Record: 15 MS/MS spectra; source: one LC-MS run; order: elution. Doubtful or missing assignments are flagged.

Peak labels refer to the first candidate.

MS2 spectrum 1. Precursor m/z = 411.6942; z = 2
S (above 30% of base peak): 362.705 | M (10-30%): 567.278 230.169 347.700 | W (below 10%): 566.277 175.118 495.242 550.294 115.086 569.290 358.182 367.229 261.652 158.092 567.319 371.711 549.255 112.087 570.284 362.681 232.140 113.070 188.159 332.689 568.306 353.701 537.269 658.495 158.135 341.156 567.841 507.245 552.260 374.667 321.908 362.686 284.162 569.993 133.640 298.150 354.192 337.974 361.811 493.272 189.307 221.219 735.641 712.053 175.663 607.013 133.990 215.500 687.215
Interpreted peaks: nothing assigned
Hits: no reliable match

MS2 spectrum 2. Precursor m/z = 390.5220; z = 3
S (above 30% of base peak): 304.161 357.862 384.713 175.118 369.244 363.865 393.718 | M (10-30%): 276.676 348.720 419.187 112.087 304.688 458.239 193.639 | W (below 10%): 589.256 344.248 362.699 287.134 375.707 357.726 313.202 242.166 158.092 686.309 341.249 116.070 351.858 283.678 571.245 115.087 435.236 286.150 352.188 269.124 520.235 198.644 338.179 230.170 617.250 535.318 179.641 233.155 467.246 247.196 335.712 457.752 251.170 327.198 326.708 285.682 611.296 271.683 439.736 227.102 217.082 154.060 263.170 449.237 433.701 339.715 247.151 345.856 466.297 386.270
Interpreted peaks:
ion	m/z
y1 +R	175.118
y2 +E	304.161
y3 +D	419.187
y4 +T	520.235
b1 +(+229.16)-R	386.270
b1^2	193.639
b2^2 +P	242.166
b5^2 +S(+79.97)TD	433.701
y1-NH3	158.092
y2-H2O	286.150
y2-NH3	287.134
y5-H3PO4	589.256
y6-H3PO4	686.309
b2-NH3	466.297
b3-H3PO4^2	276.676
b4-H3PO4^2	327.198
b5-H3PO4^2	384.713
b6-H3PO4^2	449.237
parent-H3PO4^3	357.862
internal TD	217.082
imm R-NH3	112.087
whole tag	230.170
Hits:
* (+229.16)-RPS(+79.97)TDER (prob. 90%)

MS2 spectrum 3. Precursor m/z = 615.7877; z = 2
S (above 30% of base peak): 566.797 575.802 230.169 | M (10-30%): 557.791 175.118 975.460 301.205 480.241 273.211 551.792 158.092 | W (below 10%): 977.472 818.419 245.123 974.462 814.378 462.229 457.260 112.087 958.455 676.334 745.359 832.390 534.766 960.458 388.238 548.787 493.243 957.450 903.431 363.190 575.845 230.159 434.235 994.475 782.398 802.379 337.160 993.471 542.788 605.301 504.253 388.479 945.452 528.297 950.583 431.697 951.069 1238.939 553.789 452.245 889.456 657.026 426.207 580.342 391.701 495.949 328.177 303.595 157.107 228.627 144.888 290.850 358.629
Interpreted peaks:
ion	m/z
y1 +R	175.118
y6	504.253
y7 +T	605.301
y8 +A	676.334
b1 +(+229.16)-A	301.205
b2 +S	388.238
y1-H2O	157.107
y1-NH3	158.092
y2-NH3	245.123
y9-H3PO4	745.359
y10-H3PO4	832.390
b3-H3PO4	457.260
b4-H3PO4	528.297
a1	273.211
parent-H3PO4^2	566.797
imm R-NH3	112.087
whole tag	230.169
Hits:
* (+229.16)-ASS(+79.97)ATGGGASR (prob. 95%)

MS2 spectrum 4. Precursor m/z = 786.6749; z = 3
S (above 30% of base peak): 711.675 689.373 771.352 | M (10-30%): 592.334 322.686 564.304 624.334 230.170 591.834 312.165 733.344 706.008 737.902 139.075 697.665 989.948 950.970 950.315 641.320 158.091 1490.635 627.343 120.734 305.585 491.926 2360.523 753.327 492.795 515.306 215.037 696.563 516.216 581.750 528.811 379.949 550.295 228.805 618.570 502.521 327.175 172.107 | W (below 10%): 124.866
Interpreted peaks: nothing assigned
Hits: no reliable match

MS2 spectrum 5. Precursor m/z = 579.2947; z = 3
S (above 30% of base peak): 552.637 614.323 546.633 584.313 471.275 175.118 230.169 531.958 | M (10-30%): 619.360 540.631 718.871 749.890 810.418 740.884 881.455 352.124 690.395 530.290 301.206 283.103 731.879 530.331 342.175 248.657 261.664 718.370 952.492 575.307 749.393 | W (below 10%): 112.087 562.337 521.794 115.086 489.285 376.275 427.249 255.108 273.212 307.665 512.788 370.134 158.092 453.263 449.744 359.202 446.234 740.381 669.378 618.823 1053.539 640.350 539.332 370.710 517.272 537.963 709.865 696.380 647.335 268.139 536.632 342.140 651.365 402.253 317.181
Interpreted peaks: nothing assigned
Hits: unidentified

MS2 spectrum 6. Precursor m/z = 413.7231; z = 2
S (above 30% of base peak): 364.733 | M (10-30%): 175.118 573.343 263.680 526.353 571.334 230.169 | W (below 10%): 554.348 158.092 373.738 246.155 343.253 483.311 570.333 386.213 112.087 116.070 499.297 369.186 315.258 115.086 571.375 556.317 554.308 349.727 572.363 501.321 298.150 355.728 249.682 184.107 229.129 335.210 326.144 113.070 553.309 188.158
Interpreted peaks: nothing assigned
Hits: unidentified

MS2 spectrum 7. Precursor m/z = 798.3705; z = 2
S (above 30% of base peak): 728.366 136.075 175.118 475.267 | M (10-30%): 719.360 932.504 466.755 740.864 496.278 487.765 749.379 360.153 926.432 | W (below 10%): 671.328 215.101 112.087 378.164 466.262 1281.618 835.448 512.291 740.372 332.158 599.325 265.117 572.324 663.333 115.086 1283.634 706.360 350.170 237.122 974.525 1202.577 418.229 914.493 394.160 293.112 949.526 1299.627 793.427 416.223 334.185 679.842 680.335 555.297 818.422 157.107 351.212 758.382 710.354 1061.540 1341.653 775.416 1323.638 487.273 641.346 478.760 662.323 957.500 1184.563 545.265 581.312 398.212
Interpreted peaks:
ion	m/z
y1 +R	175.118
y4 +GSR	475.267
y5 +P	572.324
y9^2	545.265
b2 +(+42.01)-AT	215.101
b3 +Y	378.164
y1-H2O	157.107
y5-NH3	555.297
y6-H3PO4	641.346
y9-H3PO4^2	496.278
b3-H2O	360.153
b8-H3PO4	926.432
b12-H3PO4	1323.638
b12-H3PO4^2	662.323
a3	350.170
parent-H3PO4^2	749.379
internal PPR	351.212
internal TYE	394.160
internal PGSR	398.212
imm R-NH3	112.087
imm Y	136.075
Hits:
* (+42.01)-ATYEPPRS(+79.97)PGSRR (prob. 95%)

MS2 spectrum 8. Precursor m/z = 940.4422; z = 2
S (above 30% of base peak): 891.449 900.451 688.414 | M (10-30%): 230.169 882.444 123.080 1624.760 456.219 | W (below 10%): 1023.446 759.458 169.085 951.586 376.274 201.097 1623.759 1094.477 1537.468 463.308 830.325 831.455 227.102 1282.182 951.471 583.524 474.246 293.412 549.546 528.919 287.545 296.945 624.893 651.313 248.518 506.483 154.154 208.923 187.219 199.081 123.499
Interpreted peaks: nothing assigned
Hits: unknown

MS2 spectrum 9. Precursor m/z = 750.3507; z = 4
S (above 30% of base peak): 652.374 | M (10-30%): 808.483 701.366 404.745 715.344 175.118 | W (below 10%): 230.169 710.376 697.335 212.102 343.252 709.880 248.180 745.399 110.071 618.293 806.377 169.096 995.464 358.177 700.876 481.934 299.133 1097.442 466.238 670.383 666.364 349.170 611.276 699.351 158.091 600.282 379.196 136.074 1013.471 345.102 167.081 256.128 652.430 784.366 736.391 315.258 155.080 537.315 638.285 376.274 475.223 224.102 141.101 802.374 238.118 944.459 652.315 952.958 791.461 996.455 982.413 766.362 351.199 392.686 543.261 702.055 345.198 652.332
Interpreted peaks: nothing assigned
Hits: none found

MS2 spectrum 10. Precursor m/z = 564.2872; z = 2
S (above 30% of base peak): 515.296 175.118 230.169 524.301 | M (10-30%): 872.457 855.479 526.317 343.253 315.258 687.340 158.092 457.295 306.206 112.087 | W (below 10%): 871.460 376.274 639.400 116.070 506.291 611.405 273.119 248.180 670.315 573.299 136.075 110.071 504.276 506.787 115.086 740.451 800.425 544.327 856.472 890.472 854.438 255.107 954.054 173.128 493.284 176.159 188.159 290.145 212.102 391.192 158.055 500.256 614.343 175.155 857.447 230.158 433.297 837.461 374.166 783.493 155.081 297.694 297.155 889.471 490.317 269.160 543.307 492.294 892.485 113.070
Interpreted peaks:
ion	m/z
y1 +R	175.118
y2 +D	290.145
y3 +T	391.192
y4 +L	504.276
b1 +(+229.16)-I	343.253
b2 +N	457.295
y1-NH3	158.092
y2-NH3	273.119
y3-NH3	374.166
y5-H3PO4	573.299
y6-H3PO4	687.340
b3-H3PO4	526.317
b4-H3PO4	639.400
b5-H3PO4	740.451
b6-H3PO4	855.479
a1	315.258
parent-H3PO4^2	515.296
imm R-NH3	112.087
whole tag	230.169
Hits:
* (+229.16)-INS(+79.97)LTDR (prob. 65%)

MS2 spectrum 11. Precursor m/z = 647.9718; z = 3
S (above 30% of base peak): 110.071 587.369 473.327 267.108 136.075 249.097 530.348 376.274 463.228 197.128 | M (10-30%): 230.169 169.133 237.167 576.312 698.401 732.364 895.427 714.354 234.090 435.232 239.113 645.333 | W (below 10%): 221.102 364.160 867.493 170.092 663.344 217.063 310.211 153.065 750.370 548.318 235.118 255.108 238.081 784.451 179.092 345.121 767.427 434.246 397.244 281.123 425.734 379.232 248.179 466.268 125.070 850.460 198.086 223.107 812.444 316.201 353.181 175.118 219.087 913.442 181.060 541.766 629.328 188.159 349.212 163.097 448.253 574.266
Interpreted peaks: nothing assigned
Hits: no confident match

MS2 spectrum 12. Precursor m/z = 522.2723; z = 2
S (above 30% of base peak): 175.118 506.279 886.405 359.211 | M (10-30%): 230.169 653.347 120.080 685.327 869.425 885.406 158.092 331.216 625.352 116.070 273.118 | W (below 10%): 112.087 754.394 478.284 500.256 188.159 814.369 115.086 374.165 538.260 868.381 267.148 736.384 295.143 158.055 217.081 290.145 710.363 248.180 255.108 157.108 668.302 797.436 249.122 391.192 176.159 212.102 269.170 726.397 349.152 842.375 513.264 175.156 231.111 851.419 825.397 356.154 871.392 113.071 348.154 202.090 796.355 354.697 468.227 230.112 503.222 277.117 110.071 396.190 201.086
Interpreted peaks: nothing assigned
Hits: not identified

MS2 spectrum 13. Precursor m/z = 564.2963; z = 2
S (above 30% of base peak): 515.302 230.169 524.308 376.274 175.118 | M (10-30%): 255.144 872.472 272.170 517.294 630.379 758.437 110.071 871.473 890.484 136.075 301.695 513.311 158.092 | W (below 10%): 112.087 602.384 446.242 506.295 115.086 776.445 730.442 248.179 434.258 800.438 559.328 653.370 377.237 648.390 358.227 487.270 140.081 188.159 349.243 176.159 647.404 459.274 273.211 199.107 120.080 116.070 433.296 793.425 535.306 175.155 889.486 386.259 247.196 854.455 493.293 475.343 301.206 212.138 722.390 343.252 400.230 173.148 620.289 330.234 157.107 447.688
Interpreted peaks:
ion	m/z
y1 +R	175.118
y2 +P	272.170
y3 +Q	400.230
y4 +L	513.311
b1 +(+229.16)-F	377.237
b2 +G	434.258
y1-H2O	157.107
y1-NH3	158.092
y2-NH3	255.144
y6-H3PO4	653.370
b3-H3PO4	517.294
b4-H3PO4	630.379
b5-H3PO4	758.437
a1	349.243
parent-H3PO4^2	515.302
imm R-NH3	112.087
imm F	120.080
whole tag	230.169
Hits:
* (+229.16)-FGT(+79.97)LQPR (prob. 95%)

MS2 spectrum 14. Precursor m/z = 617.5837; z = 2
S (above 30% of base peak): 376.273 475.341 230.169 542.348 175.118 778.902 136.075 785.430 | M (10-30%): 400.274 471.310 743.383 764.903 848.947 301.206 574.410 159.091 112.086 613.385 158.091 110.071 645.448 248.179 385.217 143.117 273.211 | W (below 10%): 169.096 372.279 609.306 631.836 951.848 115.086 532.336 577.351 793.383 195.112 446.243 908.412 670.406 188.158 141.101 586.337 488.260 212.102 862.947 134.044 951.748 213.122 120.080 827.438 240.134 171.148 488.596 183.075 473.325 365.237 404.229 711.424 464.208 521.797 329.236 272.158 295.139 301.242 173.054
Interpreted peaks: nothing assigned
Hits: no confident match

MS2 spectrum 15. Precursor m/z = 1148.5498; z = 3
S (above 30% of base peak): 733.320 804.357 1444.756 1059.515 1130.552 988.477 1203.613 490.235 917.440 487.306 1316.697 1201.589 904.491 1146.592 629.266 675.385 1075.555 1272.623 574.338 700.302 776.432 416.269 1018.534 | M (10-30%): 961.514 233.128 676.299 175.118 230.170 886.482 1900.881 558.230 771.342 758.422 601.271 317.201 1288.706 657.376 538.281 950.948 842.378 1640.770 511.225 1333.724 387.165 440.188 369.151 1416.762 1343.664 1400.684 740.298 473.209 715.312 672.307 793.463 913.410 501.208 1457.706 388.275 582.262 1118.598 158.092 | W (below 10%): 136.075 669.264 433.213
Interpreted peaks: nothing assigned
Hits: no peptide assigned

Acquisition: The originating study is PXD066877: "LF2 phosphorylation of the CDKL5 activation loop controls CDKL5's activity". Sample organism: Chlamydomonas reinhardtii. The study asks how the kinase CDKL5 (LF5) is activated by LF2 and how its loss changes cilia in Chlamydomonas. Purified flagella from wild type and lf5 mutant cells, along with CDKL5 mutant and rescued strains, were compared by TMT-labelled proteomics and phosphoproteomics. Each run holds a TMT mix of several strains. Conditions of this sample: method: TMT 6-plex, Q Exactive Plus. The digestion used trypsin. Tandem mass spectra were obtained by HCD.